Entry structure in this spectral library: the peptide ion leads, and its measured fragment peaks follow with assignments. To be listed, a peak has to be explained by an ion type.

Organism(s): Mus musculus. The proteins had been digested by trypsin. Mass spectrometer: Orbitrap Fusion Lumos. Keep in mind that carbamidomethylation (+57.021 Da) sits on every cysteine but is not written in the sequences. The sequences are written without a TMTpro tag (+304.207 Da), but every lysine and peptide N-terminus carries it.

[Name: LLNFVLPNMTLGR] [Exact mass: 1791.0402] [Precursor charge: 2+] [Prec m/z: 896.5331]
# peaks
mz[120.082]=26 "imm F"
mz[175.119]=40 "y1+"
mz[212.104]=30 "internal PN"
mz[232.141]=14 "y2+"
mz[305.217]=48 "intact tag"
mz[343.147]=15 "internal PNM"
mz[345.226]=13 "y3+"
mz[390.305]=62 "a1+"
mz[418.300]=100 "b1+"
mz[444.192]=15 "internal PNMT"
mz[446.279]=16 "y4+"
mz[474.275]=17 "internal LNFV"
mz[531.384]=25 "b2+"
mz[645.427]=42 "b3+"
mz[674.332]=13 "y6-NH3+"
mz[764.506]=20 "a4+"
mz[771.382]=26 "y7-NH3+"
mz[788.410]=82 "y7+"
mz[792.493]=60 "b4+"
mz[884.464]=14 "y8-NH3+"
mz[891.568]=44 "b5+"
mz[901.497]=33 "y8+"
mz[1000.570]=29 "y9+"
mz[1004.641]=40 "b6+"
mz[1147.648]=25 "y10+"
mz[1261.680]=36 "y11+"
mz[1374.746]=54 "y12+"
//
Chance of being right: 99%

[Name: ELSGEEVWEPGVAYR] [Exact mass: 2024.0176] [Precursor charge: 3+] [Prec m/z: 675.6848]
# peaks
mz[102.055]=29 "imm E"
mz[136.077]=38 "imm Y"
mz[159.092]=97 "imm W"
mz[175.121]=58 "y1+"
mz[305.216]=35 "intact tag"
mz[409.219]=16 "y3+"
mz[434.261]=43 "b1+"
mz[547.347]=18 "b2+"
mz[662.368]=100 "y6+"
mz[691.402]=37 "b4+"
mz[820.444]=44 "b5+"
mz[949.487]=37 "b6+"
//
Chance of being right: 99%